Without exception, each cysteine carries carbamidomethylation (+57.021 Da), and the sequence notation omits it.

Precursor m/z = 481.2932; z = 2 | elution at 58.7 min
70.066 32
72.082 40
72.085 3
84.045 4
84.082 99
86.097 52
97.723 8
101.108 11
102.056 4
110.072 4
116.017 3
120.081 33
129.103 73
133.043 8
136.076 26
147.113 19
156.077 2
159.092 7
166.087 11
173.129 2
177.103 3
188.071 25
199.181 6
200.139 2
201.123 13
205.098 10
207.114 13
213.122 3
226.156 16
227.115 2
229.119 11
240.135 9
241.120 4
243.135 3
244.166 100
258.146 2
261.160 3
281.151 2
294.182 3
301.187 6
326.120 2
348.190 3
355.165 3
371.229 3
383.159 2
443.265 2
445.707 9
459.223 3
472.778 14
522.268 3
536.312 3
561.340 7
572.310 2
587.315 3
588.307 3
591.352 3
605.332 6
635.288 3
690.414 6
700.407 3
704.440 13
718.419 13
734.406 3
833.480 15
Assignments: y(1) at 147.113, y(2) at 244.166, y(5) at 591.352, y(6) at 704.440, y(7) at 833.480, b(2) at 258.146, b(3) at 371.229, b(5) at 605.332, b(6) at 718.419, y(1)-H2O at 129.103, y(2)-H2O at 226.156, b(2)-H2O at 240.135, b(2)-NH3 at 241.120, b(5)-H2O at 587.315, b(5)-NH3 at 588.307, b(6)-H2O at 700.407, a(1) at 101.108, parent-NH3(2+) at 472.778, SI-CO internal at 173.129, SI internal at 201.123, EL internal at 243.135, LF internal at 261.160, LFS internal at 348.190, P immonium at 70.066, E-H2O immonium at 84.045, K-NH3 immonium at 84.082, L/I immonium at 86.097, E immonium at 102.056, F immonium at 120.081
Sequences that fit:
#1 KELFSIPK, near certain, 99%
Mods: none
Formula: C46H76N10O12
Theoretical neutral mass: 960.5644 Da
Precursor error: +7.7 ppm
Matched intensity: 69%
Backbone bonds with an ion: 6 of 7
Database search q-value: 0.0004
Source protein: phosphoenolpyruvate carboxykinase (GTP) (NEMVEDRAFT_v1g166171, A7S417)
Neutral mass: 960.572 Da
Termini: one end was not made by the enzyme
Residues whose order the peaks leave open: F4-S5

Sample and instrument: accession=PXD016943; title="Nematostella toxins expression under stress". The sample was sourced from Nematostella vectensis. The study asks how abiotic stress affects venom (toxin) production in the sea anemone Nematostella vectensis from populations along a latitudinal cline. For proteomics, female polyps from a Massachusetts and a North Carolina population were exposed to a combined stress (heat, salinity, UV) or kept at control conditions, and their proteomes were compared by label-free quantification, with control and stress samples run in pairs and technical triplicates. Recorded for this sample: material: whole polyps (3 females pooled); strain: North Carolina population; treatment: control (20 °C, normal conditions). Peptides were generated by digestion with trypsin. Spectra from Q Exactive, fragmentation method HCD.